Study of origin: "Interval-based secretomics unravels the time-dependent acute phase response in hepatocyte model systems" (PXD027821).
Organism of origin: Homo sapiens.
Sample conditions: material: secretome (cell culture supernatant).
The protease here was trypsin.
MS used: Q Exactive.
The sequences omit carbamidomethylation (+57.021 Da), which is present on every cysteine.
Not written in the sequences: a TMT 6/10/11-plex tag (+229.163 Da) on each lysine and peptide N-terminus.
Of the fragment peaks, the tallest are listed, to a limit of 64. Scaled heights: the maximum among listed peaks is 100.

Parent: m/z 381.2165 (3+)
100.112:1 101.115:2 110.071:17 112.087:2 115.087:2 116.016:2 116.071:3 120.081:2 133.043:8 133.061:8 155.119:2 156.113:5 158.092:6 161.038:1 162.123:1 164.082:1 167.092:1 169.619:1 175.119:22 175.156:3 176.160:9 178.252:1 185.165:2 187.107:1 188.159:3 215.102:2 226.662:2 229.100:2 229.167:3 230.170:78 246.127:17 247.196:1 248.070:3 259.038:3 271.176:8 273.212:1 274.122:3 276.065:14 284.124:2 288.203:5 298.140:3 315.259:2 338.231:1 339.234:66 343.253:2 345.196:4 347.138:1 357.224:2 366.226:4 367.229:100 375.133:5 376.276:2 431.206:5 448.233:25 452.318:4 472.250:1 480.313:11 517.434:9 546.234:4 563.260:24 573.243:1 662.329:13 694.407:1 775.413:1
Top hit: HIVDCIR (confidence 0.99)
PTMs: only the fixed ones | Mass error: +0.0 ppm | Bonds covered: 6 of 6 | Protein match: Conserved oligomeric Golgi complex subunit 1 (COG1, Q8WTW3) | Taxon: Homo sapiens | Precursor neutral mass: 1140.628 Da
Peak labels: 110.071 -> H immonium | 112.087 -> R-NH3 immonium | 133.043 -> C(cam) immonium | 158.092 -> y1-NH3 | 175.119 -> y1 | 187.107 -> VD-CO internal | 215.102 -> VD internal | 230.170 -> tag ion | 246.127 -> CI-CO internal | 248.070 -> DC-CO internal | 271.176 -> y2-NH3 | 274.122 -> CI internal | 276.065 -> DC internal | 288.203 -> y2 | 339.234 -> a1 | 367.229 -> b1 | 375.133 -> VDC internal | 431.206 -> y3-NH3 | 448.233 -> y3 | 452.318 -> a2 | 480.313 -> b2 | 546.234 -> y4-NH3 | 563.260 -> y4 | 662.329 -> y5 | 694.407 -> b4 | 775.413 -> y6